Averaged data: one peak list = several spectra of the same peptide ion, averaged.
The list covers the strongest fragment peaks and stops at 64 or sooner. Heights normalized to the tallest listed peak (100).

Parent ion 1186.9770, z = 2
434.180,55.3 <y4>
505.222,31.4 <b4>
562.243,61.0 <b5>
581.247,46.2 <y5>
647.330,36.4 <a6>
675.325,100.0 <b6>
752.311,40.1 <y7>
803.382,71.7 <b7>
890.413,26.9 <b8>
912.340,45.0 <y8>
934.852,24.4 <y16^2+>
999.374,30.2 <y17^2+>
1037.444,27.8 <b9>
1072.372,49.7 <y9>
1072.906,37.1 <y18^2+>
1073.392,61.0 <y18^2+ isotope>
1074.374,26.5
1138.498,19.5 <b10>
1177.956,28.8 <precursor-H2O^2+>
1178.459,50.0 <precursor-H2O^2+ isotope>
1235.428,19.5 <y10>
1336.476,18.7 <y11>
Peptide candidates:
1) DLFEGIQSM[Oxidation]TYC[Carbamidomethyl]C[Carbamidomethyl]GNFGDDK, 0.99
Calculated mass: 2371.9395 Da
Intensity explained: 97%

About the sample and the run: The sample is from Zea mays. Fragmentation type: CID.